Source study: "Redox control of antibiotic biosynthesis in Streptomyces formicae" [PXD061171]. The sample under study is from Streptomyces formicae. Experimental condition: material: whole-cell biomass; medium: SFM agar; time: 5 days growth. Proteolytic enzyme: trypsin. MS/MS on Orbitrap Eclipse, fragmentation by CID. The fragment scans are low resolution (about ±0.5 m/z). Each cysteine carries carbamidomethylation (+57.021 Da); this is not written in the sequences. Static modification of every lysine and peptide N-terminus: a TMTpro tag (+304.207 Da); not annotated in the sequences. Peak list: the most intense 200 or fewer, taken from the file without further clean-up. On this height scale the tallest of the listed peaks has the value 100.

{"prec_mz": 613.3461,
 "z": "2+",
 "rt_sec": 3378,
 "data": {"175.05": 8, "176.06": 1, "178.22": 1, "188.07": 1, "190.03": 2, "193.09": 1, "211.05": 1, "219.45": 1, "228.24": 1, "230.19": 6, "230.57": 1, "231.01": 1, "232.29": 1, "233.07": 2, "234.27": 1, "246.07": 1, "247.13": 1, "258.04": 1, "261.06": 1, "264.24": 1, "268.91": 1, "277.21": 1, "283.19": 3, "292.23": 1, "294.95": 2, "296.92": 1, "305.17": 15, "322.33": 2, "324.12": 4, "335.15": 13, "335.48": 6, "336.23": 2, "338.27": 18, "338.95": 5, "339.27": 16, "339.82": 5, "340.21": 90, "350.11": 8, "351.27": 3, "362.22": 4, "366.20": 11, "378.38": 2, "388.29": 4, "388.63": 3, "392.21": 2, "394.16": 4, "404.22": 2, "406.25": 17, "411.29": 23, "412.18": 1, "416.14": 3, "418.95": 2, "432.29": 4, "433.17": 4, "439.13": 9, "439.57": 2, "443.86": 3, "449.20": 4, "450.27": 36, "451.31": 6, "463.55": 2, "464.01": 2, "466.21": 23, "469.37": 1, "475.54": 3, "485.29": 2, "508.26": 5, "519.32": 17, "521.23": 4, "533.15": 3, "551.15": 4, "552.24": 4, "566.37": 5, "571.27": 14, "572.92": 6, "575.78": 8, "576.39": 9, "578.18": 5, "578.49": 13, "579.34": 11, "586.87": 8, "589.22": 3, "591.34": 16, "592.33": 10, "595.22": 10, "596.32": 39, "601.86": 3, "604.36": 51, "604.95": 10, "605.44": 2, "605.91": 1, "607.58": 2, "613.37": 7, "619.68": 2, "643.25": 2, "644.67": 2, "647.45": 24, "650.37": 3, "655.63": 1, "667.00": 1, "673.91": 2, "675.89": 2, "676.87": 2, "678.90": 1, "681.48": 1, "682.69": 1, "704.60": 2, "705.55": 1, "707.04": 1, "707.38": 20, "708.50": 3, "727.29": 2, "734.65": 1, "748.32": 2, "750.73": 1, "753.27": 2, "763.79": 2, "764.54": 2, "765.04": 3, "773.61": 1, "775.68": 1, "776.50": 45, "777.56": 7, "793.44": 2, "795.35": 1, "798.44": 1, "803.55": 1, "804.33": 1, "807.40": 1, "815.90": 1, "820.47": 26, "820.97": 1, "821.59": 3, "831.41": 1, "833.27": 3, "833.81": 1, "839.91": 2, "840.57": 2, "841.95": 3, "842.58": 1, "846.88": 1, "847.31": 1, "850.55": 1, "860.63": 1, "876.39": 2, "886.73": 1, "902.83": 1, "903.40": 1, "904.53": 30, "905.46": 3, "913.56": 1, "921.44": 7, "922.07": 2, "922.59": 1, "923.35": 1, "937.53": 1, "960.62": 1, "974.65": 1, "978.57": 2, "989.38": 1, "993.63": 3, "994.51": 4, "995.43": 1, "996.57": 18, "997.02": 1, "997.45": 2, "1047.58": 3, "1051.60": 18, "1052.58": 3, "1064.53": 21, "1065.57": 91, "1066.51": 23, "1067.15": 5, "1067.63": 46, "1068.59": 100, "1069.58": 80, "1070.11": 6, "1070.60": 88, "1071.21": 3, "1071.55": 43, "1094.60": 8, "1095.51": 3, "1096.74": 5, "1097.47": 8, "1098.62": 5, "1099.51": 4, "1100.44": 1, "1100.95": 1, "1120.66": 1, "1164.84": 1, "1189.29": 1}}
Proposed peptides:
1) TLGAEQFR (0.99)
PTMs: only the fixed ones | Calculated mass: 1224.6787 Da | Intensity explained: 23% | Protein: Cobalt-precorrin-4 C11-methyltransferase (KY5_6087c, A0A291QI35) | Protein positions: 228-235 | Taxon: Streptomyces formicae
Interpreted peaks: [(175.05, "y1"), (450.27, "y3"), (579.34, "y4"), (650.37, "y5"), (707.38, "y6"), (820.47, "y7"), (406.25, "b1"), (519.32, "b2"), (576.39, "b3"), (647.45, "b4"), (776.50, "b5"), (904.53, "b6"), (1051.60, "b7"), (305.17, "y2-17"), (432.29, "y3-18"), (604.36, "precursor-18^2+"), (451.31, "y3 isotope"), (708.50, "y6 isotope"), (777.56, "b5 isotope"), (905.46, "b6 isotope"), (1052.58, "b7 isotope")]